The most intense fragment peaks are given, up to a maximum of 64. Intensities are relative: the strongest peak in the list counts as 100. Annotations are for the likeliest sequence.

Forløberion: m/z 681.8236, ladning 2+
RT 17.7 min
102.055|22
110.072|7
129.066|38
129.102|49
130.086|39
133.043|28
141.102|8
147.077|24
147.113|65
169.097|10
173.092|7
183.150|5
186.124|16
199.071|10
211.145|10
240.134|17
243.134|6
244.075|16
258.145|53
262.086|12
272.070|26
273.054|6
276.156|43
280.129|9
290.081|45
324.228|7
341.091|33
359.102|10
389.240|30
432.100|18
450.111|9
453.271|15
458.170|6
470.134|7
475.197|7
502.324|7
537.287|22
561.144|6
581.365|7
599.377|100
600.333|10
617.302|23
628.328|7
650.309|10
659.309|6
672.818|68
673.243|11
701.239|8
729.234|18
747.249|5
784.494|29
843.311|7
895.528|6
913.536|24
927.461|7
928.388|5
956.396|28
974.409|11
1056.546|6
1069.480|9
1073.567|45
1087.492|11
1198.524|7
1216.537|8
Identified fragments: 102.06 [a_1]; 129.10 [y_1-H2O]; 130.09 [y_1-NH3]; 133.04 [immonium C(cam)]; 147.11 [y_1]; 183.15 [internal-PL-CO]; 211.15 [internal-PL]; 243.13 [internal-LE]; 258.15 [y_2-H2O]; 262.09 [a_2]; 272.07 [b_2-H2O]; 276.16 [y_2]; 290.08 [b_2]; 324.23 [internal-PLL]; 389.24 [y_3]; 432.10 [b_3-H2O]; 450.11 [b_3]; 453.27 [internal-PLLE]; 475.20 [internal-C(+57.02)EK(+57.02)]; 502.32 [y_4]; 537.29 [y_8++]; 561.14 [b_4-H2O]; 581.37 [y_5-H2O]; 599.38 [y_5]; 617.30 [y_9++]; 672.82 [parent-H2O++]; 747.25 [b_5-NH3]; 784.49 [y_6]; 843.31 [b_6-H2O]; 895.53 [y_7-H2O]; 913.54 [y_7]; 956.40 [b_7-H2O]; 974.41 [b_7]; 1056.55 [y_8-NH3]; 1069.48 [b_8-H2O]; 1073.57 [y_8]; 1087.49 [b_8]; 1198.52 [b_9-H2O]; 1216.54 [b_9]
Rank 1: EC(+57.02)C(+57.02)EK(+57.02)PLLEK
Confidence in the match: 90%
Could also be: nothing close
Mods: carbamidomethylation on C2, carbamidomethylation on C3 and carbamidomethylation on K5
Theoretical neutral mass: 1361.6319 Da
Matched intensity: 75%
Source protein: Albumin (ALB, P02768)

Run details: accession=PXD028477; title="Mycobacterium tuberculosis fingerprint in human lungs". The study's record names Homo sapiens and Mycobacterium tuberculosis H37Rv. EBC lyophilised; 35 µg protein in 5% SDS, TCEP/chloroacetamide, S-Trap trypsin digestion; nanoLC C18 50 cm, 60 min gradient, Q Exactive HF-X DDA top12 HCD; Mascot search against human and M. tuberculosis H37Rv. Sample conditions: material: exhaled breath condensate; extract: total protein, trypsin digest. Proteolysis was carried out with trypsin. The instrument was Q Exactive HF-X.